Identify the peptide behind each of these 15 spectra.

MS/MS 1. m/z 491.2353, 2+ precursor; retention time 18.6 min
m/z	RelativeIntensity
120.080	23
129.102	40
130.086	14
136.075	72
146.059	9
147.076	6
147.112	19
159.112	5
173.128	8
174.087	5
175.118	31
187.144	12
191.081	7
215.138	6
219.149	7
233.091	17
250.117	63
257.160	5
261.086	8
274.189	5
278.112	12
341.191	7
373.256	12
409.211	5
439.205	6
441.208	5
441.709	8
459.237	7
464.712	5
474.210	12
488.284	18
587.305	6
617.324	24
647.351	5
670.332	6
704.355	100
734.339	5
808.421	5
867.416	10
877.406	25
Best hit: NYSEDVVR
Estimated confidence: 99%
Modified residues: none
Formula: C41H64N12O16
Matched intensity: 56%
Backbone bonds with an ion: 7 of 7
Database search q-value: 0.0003
Residues the ladder does not order: none
Peak labels:
175.118  y1
274.189  y2
373.256  y3
488.284  y4
617.324  y5
704.355  y6
867.416  y7
278.112  b2
257.160  y2-NH3
261.086  b2-NH3
250.117  a2
136.075  imm(Y)

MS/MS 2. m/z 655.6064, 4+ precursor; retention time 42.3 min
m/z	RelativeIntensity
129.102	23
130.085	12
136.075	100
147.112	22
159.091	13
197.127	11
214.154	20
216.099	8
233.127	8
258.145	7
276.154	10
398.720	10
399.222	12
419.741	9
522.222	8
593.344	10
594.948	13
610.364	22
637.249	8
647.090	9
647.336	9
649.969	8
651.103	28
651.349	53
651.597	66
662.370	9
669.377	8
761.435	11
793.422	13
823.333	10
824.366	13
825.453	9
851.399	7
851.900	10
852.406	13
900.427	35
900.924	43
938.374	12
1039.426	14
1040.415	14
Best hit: QINEELDKQKEEAILHIQALEK
Estimated confidence: 90%
Modified residues: none
Formula: C114H191N31O39
Matched intensity: 44%
Backbone bonds with an ion: 8 of 21
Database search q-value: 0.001
Residues the ladder does not order: Q1-I2, N3-E5, L6-D7, K10-L15, H16-L20
Peak labels:
147.112  y1
276.154  y2
419.741  y7++
761.435  y13++
825.453  y14++
593.344  y15+++
669.377  y17+++
793.422  y20+++
129.102  y1-H2O
130.085  y1-NH3
258.145  y2-H2O
824.366  b7-H2O
214.154  a2
651.103  precursor-H2O++++
651.349  precursor-NH3++++
651.597  precursor-NH3++++ isotope

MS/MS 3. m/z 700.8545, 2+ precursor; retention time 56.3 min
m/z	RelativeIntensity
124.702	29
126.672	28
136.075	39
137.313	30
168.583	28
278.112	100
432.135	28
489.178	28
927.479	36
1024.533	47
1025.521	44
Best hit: YNVPFIC[Carbamidomethyl]FVNK
Estimated confidence: 90%
Modified residues: carbamidomethylation on C7
Formula: C67H97N15O16S
Matched intensity: 51%
Backbone bonds with an ion: 3 of 10
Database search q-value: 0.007
Residues the ladder does not order: Y1-N2, F5-K11
Peak labels:
927.479  y7
1024.533  y8
278.112  b2
136.075  imm(Y)

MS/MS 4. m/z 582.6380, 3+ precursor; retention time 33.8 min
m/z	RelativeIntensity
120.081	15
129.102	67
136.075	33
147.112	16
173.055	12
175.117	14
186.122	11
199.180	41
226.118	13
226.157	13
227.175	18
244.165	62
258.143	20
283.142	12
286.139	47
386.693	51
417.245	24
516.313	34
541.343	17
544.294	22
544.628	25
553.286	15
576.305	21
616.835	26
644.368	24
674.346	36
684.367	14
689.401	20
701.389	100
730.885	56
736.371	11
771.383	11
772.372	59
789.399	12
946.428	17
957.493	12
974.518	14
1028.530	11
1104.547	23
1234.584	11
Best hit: DGLLDKFGKPNDTTPK
Estimated confidence: 99%
Modified residues: none
Formula: C77H124N20O26
Matched intensity: 62%
Backbone bonds with an ion: 10 of 15
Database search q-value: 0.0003
Residues the ladder does not order: G8-K9, P10-T14
Peak labels:
147.112  y1
244.165  y2
772.372  y7
386.693  y7++
957.493  y9
1104.547  y10
616.835  y11++
674.346  y12++
730.885  y13++
544.294  y15+++
173.055  b2
286.139  b3
789.399  b7
974.518  b9
129.102  y1-H2O
771.383  b7-H2O
258.143  a3
186.122  internal GK
199.180  internal LL-CO
227.175  internal LL
120.081  imm(F)
544.628  y15+++ isotope

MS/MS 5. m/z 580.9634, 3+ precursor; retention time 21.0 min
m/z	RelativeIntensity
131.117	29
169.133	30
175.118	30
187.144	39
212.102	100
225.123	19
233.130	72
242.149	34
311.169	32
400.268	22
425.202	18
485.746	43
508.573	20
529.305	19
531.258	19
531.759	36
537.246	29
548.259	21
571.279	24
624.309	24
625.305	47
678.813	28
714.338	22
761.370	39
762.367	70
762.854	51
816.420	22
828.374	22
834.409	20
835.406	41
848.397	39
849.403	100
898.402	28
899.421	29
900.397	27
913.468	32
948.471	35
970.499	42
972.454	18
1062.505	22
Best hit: LQTEEGLGPSAEEPKR
Estimated confidence: 90%
Modified residues: none
Formula: C73H121N21O28
Matched intensity: 19%
Backbone bonds with an ion: 7 of 15
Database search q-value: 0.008
Residues the ladder does not order: L1-Q2, T3-L7, S10-E12, P14-K15
Peak labels:
175.118  y1
400.268  y3
529.305  y4
816.420  y7
913.468  y8
970.499  y9
485.746  y9++
242.149  b2
225.123  b2-NH3

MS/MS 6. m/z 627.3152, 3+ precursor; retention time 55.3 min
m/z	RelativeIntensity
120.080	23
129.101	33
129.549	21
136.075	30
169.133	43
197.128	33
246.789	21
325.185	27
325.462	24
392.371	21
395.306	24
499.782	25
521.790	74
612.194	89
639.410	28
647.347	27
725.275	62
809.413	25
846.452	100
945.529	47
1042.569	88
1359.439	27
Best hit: DM[Oxidation]DYAILPVDTQLIEK
Estimated confidence: 90%
Modified residues: oxidation on M2
Formula: C83H134N18O29S
Matched intensity: 67%
Backbone bonds with an ion: 5 of 15
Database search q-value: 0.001
Residues the ladder does not order: D1-A5, D10-K16
Peak labels:
846.452  y7
945.529  y8
1042.569  y9
521.790  y9++
612.194  b5
725.275  b6
129.101  y1-H2O
169.133  internal PV-CO
197.128  internal PV
136.075  imm(Y)

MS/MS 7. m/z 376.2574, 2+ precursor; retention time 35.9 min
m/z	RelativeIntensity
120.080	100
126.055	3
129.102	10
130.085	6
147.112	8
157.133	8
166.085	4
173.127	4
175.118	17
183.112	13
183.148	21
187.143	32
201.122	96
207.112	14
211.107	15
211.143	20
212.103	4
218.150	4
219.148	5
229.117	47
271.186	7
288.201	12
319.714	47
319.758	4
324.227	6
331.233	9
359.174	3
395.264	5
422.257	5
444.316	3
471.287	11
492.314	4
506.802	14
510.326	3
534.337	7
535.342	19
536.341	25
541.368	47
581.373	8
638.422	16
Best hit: LPPLLAK
Estimated confidence: 99%
Modified residues: none
Formula: C37H66N8O8
Matched intensity: 45%
Backbone bonds with an ion: 6 of 6
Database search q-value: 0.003
Residues the ladder does not order: none
Peak labels:
147.112  y1
218.150  y2
331.233  y3
444.316  y4
541.368  y5
271.186  y5++
638.422  y6
319.714  y6++
211.143  b2
129.102  y1-H2O
130.085  y1-NH3
201.122  y2-NH3
183.148  a2
324.227  internal PLL
395.264  internal PLLA
492.314  internal PPLLA

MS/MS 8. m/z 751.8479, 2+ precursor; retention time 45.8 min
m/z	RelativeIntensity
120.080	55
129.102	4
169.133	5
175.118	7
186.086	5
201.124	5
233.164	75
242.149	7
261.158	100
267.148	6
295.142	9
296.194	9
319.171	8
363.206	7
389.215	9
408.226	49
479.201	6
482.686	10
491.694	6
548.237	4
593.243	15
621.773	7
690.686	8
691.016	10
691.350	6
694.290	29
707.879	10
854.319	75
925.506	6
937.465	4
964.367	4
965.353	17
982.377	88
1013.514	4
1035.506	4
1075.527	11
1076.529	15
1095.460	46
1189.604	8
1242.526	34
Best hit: LFFLQC[Carbamidomethyl]TNC[Carbamidomethyl]GSR
Estimated confidence: 99%
Modified residues: carbamidomethylation on C6 and carbamidomethylation on C9
Formula: C64H99N19O19S2
Matched intensity: 85%
Backbone bonds with an ion: 9 of 11
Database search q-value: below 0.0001
Residues the ladder does not order: L1-F2, G10-S11
Peak labels:
175.118  y1
319.171  y3
479.201  y4
593.243  y5
694.290  y6
854.319  y7
982.377  y8
491.694  y8++
1095.460  y9
548.237  y9++
1242.526  y10
621.773  y10++
261.158  b2
408.226  b3
964.367  y8-H2O
965.353  y8-NH3
482.686  y8-H2O++
233.164  a2
242.149  internal LQ
267.148  internal FF-CO
295.142  internal FF
389.215  internal FLQ
120.080  imm(F)

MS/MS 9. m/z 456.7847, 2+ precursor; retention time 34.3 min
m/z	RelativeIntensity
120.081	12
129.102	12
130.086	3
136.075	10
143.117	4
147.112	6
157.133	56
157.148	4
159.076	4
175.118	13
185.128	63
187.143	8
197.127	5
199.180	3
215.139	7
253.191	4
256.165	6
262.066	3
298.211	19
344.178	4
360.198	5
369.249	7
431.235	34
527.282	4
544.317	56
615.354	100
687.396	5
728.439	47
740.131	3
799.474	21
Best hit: LAIALANAR
Estimated confidence: 99%
Modified residues: none
Formula: C40H73N13O11
Matched intensity: 81%
Backbone bonds with an ion: 7 of 8
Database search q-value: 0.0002
Residues the ladder does not order: N7-A8
Peak labels:
175.118  y1
360.198  y3
431.235  y4
544.317  y5
615.354  y6
728.439  y7
799.474  y8
185.128  b2
298.211  b3
369.249  b4
157.133  a2
256.165  internal AIA

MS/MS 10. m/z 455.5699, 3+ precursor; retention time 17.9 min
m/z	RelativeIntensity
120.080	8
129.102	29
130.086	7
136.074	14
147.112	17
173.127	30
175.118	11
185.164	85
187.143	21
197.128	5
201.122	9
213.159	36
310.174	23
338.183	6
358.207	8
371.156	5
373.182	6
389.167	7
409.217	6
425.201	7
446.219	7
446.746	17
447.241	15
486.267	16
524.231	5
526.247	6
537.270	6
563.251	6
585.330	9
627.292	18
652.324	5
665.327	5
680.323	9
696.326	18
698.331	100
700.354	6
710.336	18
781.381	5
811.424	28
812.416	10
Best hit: RSELVDQQAYR
Estimated confidence: 90%
Modified residues: none
Formula: C57H93N19O20
Matched intensity: 13%
Backbone bonds with an ion: 8 of 10
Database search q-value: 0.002
Residues the ladder does not order: R1-E3
Peak labels:
175.118  y1
338.183  y2
409.217  y3
537.270  y4
665.327  y5
373.182  b3
486.267  b4
585.330  b5
700.354  b6
136.074  imm(Y)

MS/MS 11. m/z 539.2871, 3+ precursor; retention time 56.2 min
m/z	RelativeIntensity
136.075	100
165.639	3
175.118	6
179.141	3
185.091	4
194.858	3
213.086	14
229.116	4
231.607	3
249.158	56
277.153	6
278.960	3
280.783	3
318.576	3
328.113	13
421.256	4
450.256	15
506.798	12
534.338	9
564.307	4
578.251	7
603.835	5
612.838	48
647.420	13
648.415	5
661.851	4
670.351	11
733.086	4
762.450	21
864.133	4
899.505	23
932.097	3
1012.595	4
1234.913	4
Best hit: YIDPDLHDLLFVR
Estimated confidence: 99%
Modified residues: none
Formula: C76H114N18O21
Matched intensity: 89%
Backbone bonds with an ion: 10 of 12
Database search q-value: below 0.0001
Residues the ladder does not order: Y1-I2, F11-V12
Peak labels:
175.118  y1
421.256  y3
534.338  y4
647.420  y5
762.450  y6
899.505  y7
450.256  y7++
1012.595  y8
506.798  y8++
564.307  y9++
612.838  y10++
670.351  y11++
277.153  b2
603.835  y10-H2O++
249.158  a2
185.091  internal DP-CO
213.086  internal DP
229.116  internal ID
328.113  internal DPD
578.251  internal PDLHD
136.075  imm(Y)

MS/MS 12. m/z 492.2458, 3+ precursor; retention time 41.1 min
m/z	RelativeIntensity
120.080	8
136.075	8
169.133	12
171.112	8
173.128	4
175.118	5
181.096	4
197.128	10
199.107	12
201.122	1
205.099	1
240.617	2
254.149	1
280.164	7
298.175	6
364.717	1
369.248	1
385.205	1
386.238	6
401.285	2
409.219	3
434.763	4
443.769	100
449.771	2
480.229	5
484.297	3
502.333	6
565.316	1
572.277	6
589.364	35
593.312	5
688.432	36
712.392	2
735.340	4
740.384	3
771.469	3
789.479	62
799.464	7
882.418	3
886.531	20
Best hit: RHDALFYYFSR
Estimated confidence: 90%
Modified residues: none
Formula: C70H95N19O17
Matched intensity: 13%
Backbone bonds with an ion: 7 of 10
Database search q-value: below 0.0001
Residues the ladder does not order: R1-D3, F9-S10
Peak labels:
175.118  y1
409.219  y3
572.277  y4
735.340  y5
882.418  y6
205.099  b3++
480.229  b4
240.617  b4++
593.312  b5
740.384  b6
565.316  a5
120.080  imm(F)
136.075  imm(Y)

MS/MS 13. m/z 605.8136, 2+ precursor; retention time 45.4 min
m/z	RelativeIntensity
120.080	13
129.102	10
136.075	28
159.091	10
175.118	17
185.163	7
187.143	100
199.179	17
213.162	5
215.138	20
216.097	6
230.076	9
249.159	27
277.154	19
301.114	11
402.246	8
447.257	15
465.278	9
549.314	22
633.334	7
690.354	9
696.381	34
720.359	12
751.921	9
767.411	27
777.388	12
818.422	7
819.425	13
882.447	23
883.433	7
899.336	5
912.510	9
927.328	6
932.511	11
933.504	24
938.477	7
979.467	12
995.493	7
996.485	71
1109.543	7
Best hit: TLNDAFFAGVR
Estimated confidence: 99%
Modified residues: none
Formula: C55H83N15O16
Matched intensity: 55%
Backbone bonds with an ion: 7 of 10
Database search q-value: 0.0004
Residues the ladder does not order: T1-L2, A8-V10
Peak labels:
175.118  y1
402.246  y4
549.314  y5
696.381  y6
767.411  y7
882.447  y8
996.485  y9
215.138  b2
979.467  y9-NH3
187.143  a2
230.076  internal ND
301.114  internal NDA
120.080  imm(F)

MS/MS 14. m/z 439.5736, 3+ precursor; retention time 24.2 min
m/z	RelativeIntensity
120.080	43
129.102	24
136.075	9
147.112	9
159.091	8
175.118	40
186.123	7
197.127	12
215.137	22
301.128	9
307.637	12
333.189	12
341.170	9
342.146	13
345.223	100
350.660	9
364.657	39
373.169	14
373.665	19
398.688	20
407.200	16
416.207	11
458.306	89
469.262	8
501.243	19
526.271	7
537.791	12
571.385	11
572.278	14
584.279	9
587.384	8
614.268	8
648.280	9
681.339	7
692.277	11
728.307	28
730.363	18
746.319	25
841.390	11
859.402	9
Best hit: EIHHDNIIGLR
Estimated confidence: 99%
Modified residues: none
Formula: C57H93N19O17
Matched intensity: 57%
Backbone bonds with an ion: 6 of 10
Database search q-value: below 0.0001
Residues the ladder does not order: E1-I2, H4-N6, G9-L10
Peak labels:
175.118  y1
345.223  y3
458.306  y4
571.385  y5
469.262  y8++
537.791  y9++
746.319  b6
373.665  b6++
859.402  b7
614.268  b5-H2O
307.637  b5-H2O++
728.307  b6-H2O
364.657  b6-H2O++
841.390  b7-H2O
215.137  a2

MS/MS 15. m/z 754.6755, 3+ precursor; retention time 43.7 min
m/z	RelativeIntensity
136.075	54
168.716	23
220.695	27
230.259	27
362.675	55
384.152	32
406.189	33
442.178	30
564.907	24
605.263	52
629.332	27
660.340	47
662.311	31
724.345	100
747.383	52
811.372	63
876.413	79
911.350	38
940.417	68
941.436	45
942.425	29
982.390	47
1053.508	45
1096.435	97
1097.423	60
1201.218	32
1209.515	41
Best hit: SDDDHNQVANILESPSAFM[Oxidation]R
Estimated confidence: 90%
Modified residues: oxidation on M19
Formula: C93H144N28O36S
Matched intensity: 55%
Backbone bonds with an ion: 7 of 19
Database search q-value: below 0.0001
Residues the ladder does not order: S1-V8, P15-R20
Peak labels:
724.345  y6
362.675  y6++
811.372  y7
406.189  y7++
940.417  y8
1053.508  y9
911.350  b8
982.390  b9
1096.435  b10
1209.515  b11
605.263  b11++
747.383  y7-CH4SO

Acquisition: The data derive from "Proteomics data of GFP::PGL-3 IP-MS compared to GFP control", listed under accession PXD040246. The sample was taken from Caenorhabditis elegans. Enzyme used for proteolysis: trypsin. Recorded with HCD fragmentation (instrument: Orbitrap Exploris 480).